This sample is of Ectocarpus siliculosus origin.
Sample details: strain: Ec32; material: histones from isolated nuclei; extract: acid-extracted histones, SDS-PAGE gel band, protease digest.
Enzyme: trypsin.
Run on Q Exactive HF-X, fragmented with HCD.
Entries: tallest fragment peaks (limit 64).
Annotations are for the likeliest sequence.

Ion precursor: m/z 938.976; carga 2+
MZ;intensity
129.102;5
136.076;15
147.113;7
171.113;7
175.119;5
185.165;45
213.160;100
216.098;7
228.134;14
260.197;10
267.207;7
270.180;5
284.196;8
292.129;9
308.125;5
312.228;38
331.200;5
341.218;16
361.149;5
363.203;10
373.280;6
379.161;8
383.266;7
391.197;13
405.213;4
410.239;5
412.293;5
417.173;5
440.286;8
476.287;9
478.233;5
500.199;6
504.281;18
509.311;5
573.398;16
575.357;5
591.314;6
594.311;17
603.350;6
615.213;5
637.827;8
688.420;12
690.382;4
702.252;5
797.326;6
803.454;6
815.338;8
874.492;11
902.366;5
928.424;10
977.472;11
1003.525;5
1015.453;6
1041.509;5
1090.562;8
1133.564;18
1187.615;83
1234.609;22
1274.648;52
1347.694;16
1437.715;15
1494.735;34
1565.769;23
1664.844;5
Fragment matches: 175.119 is y1 +R, 977.472 is y8, 1133.564 is y10 +GV, 1234.609 is y11 +T, 1347.694 is y12 +L, 216.098 is b2 +TN, 417.173 is b4 +NS
Shortlist:
- TNNSLLTGVC(cam)EESALLR (0.90)
Modifications: carbamidomethylation on C10
Chemical formula: C77H133N23O29S
Explained intensity: 10%
Bonds covered: 7 of 16
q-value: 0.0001
Protein: Uncharacterized protein (Esi_0022_0160, D8LIK4)
Looks chimeric with: VLVAGYSPSEADDSLIIK (2+), giving 147.113 is y1, 213.160 is b2, 260.197 is y2, 312.228 is b3, 373.280 is y3, 383.266 is b4, 440.286 is b5, 573.398 is y5, 603.350 is b6, 688.420 is y6, 690.382 is b7, 803.454 is y7, 874.492 is y8, 1003.525 is y9, 1090.562 is y10, 1187.615 is y11, 1274.648 is y12, 1437.715 is y13, 1494.735 is y14, 1565.769 is y15, 1664.844 is y16